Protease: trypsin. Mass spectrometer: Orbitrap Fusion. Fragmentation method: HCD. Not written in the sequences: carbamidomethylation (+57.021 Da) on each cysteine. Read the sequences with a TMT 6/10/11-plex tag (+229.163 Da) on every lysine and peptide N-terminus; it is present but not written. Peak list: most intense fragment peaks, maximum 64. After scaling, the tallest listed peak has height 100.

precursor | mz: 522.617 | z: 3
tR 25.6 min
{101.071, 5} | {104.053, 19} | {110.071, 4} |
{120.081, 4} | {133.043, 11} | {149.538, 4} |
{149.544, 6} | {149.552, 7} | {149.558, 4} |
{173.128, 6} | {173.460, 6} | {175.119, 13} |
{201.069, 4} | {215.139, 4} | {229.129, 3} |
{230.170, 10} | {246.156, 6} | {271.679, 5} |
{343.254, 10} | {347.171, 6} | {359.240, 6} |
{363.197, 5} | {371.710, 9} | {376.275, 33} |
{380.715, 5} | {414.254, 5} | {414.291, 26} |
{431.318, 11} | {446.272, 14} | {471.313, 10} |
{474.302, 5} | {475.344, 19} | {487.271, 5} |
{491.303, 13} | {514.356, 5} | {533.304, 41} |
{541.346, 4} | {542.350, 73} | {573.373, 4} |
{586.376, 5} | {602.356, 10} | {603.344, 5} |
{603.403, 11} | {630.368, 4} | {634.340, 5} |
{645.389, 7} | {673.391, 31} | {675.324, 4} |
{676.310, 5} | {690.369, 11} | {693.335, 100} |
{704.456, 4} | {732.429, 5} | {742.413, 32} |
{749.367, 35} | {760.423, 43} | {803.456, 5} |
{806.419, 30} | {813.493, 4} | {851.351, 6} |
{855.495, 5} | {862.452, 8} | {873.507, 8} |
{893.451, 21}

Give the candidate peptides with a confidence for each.
LAQMSICSSLAR
Match confidence: 99%

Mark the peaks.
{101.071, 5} Q immonium | {104.053, 19} M immonium | {110.071, 4} n/a |
{120.081, 4} n/a | {133.043, 11} C(cam) immonium | {149.538, 4} n/a |
{149.544, 6} n/a | {149.552, 7} n/a | {149.558, 4} n/a |
{173.128, 6} n/a | {173.460, 6} n/a | {175.119, 13} y_1 |
{201.069, 4} n/a | {215.139, 4} n/a | {229.129, 3} y_2-NH3 |
{230.170, 10} cleaved tag | {246.156, 6} y_2 | {271.679, 5} n/a |
{343.254, 10} b_1 | {347.171, 6} y_6^2+ | {359.240, 6} y_3 |
{363.197, 5} n/a | {371.710, 9} n/a | {376.275, 33} n/a |
{380.715, 5} n/a | {414.254, 5} n/a | {414.291, 26} b_2 |
{431.318, 11} n/a | {446.272, 14} y_4 | {471.313, 10} n/a |
{474.302, 5} n/a | {475.344, 19} n/a | {487.271, 5} n/a |
{491.303, 13} n/a | {514.356, 5} a_3 | {533.304, 41} y_5 |
{541.346, 4} n/a | {542.350, 73} b_3 | {573.373, 4} n/a |
{586.376, 5} n/a | {602.356, 10} n/a | {603.344, 5} n/a |
{603.403, 11} n/a | {630.368, 4} n/a | {634.340, 5} n/a |
{645.389, 7} n/a | {673.391, 31} b_4 | {675.324, 4} y_6-H2O |
{676.310, 5} y_6-NH3 | {690.369, 11} n/a | {693.335, 100} y_6 |
{704.456, 4} n/a | {732.429, 5} a_5 | {742.413, 32} b_5-H2O |
{749.367, 35} n/a | {760.423, 43} b_5 | {803.456, 5} n/a |
{806.419, 30} y_7 | {813.493, 4} n/a | {851.351, 6} n/a |
{855.495, 5} b_6-H2O | {862.452, 8} n/a | {873.507, 8} b_6 |
{893.451, 21} y_8
Likely interfering peptide: EAGFDLTQVK [z=3] - y_1 376.275, y_2 475.344, b_3 487.271, y_3 603.403, b_4 634.340, b_5 749.367, b_6 862.452